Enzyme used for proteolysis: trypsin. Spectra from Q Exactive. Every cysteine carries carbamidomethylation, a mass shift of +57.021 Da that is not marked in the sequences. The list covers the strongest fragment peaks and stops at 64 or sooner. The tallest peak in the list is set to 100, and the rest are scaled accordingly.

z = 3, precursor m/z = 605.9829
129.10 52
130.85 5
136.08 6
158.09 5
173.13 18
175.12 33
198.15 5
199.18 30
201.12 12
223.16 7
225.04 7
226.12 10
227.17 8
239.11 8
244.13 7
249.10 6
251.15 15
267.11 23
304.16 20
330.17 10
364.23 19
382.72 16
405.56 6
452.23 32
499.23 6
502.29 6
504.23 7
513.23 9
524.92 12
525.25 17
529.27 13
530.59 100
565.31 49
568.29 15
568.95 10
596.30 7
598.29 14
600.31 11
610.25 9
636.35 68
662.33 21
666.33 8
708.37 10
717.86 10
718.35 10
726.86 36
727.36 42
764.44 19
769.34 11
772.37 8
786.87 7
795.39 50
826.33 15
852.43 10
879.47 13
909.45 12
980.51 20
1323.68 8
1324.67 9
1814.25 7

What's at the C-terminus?
Residue: arginine (R).

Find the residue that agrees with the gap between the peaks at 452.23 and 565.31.
Taking the difference yields 113.08, in agreement with leucine or isoleucine (L/I), residue mass 113.08.

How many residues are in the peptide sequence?
Peptide length = 15 residues.

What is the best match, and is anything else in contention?
1. ILHENTQTDKALYNR - near certain, 99%

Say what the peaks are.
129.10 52 ?
130.85 5 ?
136.08 6 immonium Y
158.09 5 y1-17
173.13 18 ?
175.12 33 y1
198.15 5 ?
199.18 30 a2
201.12 12 ?
223.16 7 internal LH-28
225.04 7 ?
226.12 10 ?
227.17 8 b2
239.11 8 internal HE-28
244.13 7 internal DK
249.10 6 ?
251.15 15 internal LH
267.11 23 internal HE
304.16 20 b5^2+
330.17 10 ?
364.23 19 b3
382.72 16 y6^2+
405.56 6 ?
452.23 32 y3
499.23 6 ?
502.29 6 ?
504.23 7 ?
513.23 9 ?
524.92 12 ?
525.25 17 ?
529.27 13 ?
530.59 100 y13^3+
565.31 49 y4
568.29 15 y14^3+
568.95 10 ?
596.30 7 y10-18^2+
598.29 14 ?
600.31 11 precursor-17^3+
610.25 9 ?
636.35 68 y5
662.33 21 y11^2+
666.33 8 ?
708.37 10 b6
717.86 10 y12-18^2+
718.35 10 y12-17^2+
726.86 36 y12^2+
727.36 42 y12^2+ M+1
764.44 19 y6
769.34 11 ?
772.37 8 ?
786.87 7 y13-17^2+
795.39 50 y13^2+
826.33 15 ?
852.43 10 ?
879.47 13 y7
909.45 12 ?
980.51 20 y8
1323.68 8 y11
1324.67 9 ?
1814.25 7 ?